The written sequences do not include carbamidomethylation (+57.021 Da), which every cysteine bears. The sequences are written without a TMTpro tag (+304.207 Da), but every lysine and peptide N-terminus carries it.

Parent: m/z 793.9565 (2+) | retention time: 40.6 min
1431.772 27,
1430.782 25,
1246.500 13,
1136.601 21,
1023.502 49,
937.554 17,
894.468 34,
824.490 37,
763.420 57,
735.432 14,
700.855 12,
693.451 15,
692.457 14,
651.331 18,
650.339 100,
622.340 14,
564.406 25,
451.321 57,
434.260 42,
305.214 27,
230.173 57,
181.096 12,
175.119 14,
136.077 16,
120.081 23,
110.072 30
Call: ESEIMELK (confidence 0.99)
Modifications: only the fixed ones | Elemental formula: C57[13C]14H121N11[15N]4O22S | Monoisotopic mass: 1585.8882 Da | Error: +6.4 ppm | Share of listed intensity explained: 62% | Source protein: Syntabulin (Sybu, Q8BHS8) | Position in protein: 300-307 | Organism: Mus musculus | Order not shown by the fragments: S2-E3
Peaks accounted for:
ion	m/z
cleaved tag	305.214
b1	434.260
y1	451.321
y2	564.406
a3	622.340
b3	650.339
y3	693.451
b4	763.420
y4	824.490
b5	894.468
b6	1023.502
b7	1136.601

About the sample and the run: This one is from Mus musculus. The sample: material: medial prefrontal cortex. Proteolytic enzyme: trypsin. For these measurements the instrument was Orbitrap Fusion Lumos.